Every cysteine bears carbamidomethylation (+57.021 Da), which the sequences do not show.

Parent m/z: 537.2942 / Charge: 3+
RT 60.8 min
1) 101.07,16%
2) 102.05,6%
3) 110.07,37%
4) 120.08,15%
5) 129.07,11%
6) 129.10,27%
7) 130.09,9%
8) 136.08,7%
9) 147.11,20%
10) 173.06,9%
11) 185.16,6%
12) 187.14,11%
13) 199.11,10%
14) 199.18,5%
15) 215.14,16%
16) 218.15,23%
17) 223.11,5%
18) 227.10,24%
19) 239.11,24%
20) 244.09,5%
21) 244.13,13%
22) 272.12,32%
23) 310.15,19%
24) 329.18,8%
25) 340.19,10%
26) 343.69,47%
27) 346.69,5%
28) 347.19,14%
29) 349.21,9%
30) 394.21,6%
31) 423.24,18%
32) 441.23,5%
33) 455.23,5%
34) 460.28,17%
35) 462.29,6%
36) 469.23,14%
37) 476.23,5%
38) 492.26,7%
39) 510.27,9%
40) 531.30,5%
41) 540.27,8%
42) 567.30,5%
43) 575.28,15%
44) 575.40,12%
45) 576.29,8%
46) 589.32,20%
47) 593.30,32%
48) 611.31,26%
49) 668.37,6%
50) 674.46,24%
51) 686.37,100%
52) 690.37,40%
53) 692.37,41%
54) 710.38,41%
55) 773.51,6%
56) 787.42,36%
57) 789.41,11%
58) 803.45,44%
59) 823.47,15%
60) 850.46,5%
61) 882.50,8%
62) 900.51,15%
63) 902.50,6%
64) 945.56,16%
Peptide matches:
1. THALSTVLTPEIEAK - probable
Share of listed intensity explained: 68%; Cleavages seen: 13 of 14; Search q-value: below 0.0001; Precursor neutral mass: 1608.861 Da; Stretches of unproven order: T1-H2
Fragment assignments:
* 686.37 = y6
* 343.69 = y6^2
* 692.37 = b7-H2O
* 710.38 = b7
* 110.07 = imm(H)
* 787.42 = y7
* 593.30 = b6-H2O
* 129.10 = y1-H2O
* 611.31 = b6
* 239.11 = b2
* 227.10 = PE internal
* 218.15 = y2
* 147.11 = y1
* 589.32 = y5
* 310.15 = b3
* 423.24 = b4
* 460.28 = y4
* 215.14 = LT internal
* 823.47 = b8
* 900.51 = y8
* 469.23 = PEIE internal
* 347.19 = y3
* 187.14 = LT-CO internal
* 340.19 = PEI internal
* 199.11 = TP internal
* 130.09 = y1-NH3
* 510.27 = b5
* 882.50 = y8-H2O
* 329.18 = y3-H2O
* 540.27 = PEIEA internal
* 492.26 = b5-H2O
* 394.21 = y7^2
* 102.05 = imm(E)
* 346.69 = b7-H2O^2
* 531.30 = precursor-H2O^3
* 441.23 = LTPE internal

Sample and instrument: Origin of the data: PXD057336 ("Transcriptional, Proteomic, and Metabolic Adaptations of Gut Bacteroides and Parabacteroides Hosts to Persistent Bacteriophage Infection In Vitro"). Protease: trypsin. Spectra were acquired by HCD fragmentation; the instrument was Orbitrap Exploris 480.